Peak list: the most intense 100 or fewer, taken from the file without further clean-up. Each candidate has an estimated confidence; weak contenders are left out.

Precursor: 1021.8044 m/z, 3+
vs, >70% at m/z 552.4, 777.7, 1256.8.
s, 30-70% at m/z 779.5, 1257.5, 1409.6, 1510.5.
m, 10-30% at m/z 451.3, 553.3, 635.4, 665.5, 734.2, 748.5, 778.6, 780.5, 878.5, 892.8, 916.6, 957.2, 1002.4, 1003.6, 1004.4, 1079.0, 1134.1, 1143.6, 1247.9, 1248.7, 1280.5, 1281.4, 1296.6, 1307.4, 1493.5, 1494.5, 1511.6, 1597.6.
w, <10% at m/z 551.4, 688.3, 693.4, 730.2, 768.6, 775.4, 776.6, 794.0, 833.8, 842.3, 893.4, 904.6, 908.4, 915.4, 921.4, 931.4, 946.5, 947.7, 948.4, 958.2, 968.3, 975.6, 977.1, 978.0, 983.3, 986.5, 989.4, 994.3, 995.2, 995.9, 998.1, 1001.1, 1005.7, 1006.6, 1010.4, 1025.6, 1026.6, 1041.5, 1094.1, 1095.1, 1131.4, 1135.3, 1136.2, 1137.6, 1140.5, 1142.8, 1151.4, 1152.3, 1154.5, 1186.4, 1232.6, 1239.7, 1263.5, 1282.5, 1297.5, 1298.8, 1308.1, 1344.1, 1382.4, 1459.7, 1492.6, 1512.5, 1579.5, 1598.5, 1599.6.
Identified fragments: 451.3 is y1 | 552.4 is y2 | 553.3 is y2 isotope | 665.5 is y3 | 734.2 is y10++ | 777.7 is y11++ | 779.5 is y4 | 780.5 is y4 isotope | 878.5 is y5 | 892.8 is y13++ | 908.4 is b8 | 957.2 is y14++ | 1025.6 is y6 | 1079.0 is y16++ | 1134.1 is b20-H2O++ | 1137.6 is y7-NH3 | 1151.4 is b10 | 1256.8 is b22++ | 1263.5 is b11-NH3 | 1280.5 is b11 | 1281.4 is b11 isotope | 1307.4 is b23++ | 1492.6 is b13-H2O | 1493.5 is b13-NH3 | 1494.5 is b13-NH3 isotope | 1510.5 is b13 | 1511.6 is b13 isotope | 1579.5 is b14-H2O | 1597.6 is b14 | 1598.5 is b14 isotope
Best match: DVM(+15.99)SDETNNEETESPSQEFVNITK(+304.21)
Match probability: 0.99
Mods: oxidation on M3 and a TMTpro tag on K24 | Elemental formula: C120[13C]7H200N30[15N]2O53S | Bond coverage: 11 of 23 | Source protein: Microtubule-associated protein 1B (MAP1B, P46821)

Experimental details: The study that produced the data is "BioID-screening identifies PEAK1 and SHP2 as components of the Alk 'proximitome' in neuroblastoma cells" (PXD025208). The origin of the sample is Homo sapiens. The sample: strain: neuroblastoma cell line expressing inducible ALK-BirA*; material: cells; extract: streptavidin pull-down of biotinylated proteins. The digest was prepared with trypsin. Note that the data were acquired on Orbitrap Fusion Lumos with CID fragmentation. The fragment scans are low resolution (about ±0.5 m/z).